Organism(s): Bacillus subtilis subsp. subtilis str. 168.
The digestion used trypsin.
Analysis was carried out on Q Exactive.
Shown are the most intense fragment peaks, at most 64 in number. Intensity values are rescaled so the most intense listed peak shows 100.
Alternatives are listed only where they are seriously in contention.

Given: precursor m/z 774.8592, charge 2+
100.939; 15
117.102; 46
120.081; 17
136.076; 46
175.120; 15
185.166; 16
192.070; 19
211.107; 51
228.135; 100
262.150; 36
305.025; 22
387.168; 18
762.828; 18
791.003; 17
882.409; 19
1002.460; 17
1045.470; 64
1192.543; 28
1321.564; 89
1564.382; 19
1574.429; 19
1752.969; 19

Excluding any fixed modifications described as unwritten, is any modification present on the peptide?
No modification to report.

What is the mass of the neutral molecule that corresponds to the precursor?
The calculation (m/z − 1.00728) × 2 returns 1547.704 Da.

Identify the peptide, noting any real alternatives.
1. VQEFYNFMVESR, very high, 99%

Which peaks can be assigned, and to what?
175.120 (y1); 262.150 (y2); 882.409 (y7); 1045.470 (y8); 1192.543 (y9); 1321.564 (y10); 228.135 (b2); 211.107 (b2-NH3); 120.081 (imm. F); 136.076 (imm. Y)

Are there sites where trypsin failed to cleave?
There are none.

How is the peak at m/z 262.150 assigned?
m/z 262.150 corresponds to y2, i.e. the last 2 residues (SR), charge 1+.